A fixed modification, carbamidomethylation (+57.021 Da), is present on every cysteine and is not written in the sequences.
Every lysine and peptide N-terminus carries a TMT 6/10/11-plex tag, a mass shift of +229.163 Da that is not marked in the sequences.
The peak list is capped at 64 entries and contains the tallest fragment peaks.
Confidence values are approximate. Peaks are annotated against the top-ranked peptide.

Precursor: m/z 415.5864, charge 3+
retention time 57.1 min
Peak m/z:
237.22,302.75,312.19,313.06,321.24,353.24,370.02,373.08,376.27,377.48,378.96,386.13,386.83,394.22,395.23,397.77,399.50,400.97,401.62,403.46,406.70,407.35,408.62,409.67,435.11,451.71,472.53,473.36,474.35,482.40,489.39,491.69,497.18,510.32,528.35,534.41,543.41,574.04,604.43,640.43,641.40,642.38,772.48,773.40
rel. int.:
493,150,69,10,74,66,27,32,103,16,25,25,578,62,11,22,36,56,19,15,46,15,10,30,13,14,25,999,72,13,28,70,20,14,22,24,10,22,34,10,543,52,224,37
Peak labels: 376.27: y1 +K, 473.36: y2 +P, 237.22: y2(2+), 604.43: y3 +M, 302.75: y3(2+), 528.35: b3 +NPS, 641.40: b4 +L, 321.24: b4(2+), 772.48: b5 +M, 386.83: b5(2+), 312.19: b4-H2O(2+), 474.35: y2 iso1, 642.38: b4 iso1, 773.40: b5 iso1
Suggested sequence: NPSLMPK, probable
Theoretical neutral mass: 1243.7364 Da
Share of listed intensity explained: 81%
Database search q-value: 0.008
Protein: FACT complex subunit SPT16 (SUPT16H, Q9Y5B9)
Precursor neutral mass: 1243.737 Da

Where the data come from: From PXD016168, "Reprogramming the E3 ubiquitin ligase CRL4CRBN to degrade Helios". Organism of origin: Homo sapiens. Conditions of this sample: run type: fraction series; strain: Jurkat; material: cells; health: T-cell acute lymphoblastic leukemia cell line; time: 4 hours; tmt channels: vehicle (DMSO) x3, ALV1 1 µM, ALV2 1 µM; fraction: 8. The proteins were cleaved with trypsin. The instrument in this experiment was Orbitrap Fusion Lumos; ions were fragmented by CID. Low-resolution MS/MS; allow 0.5 m/z on fragment masses.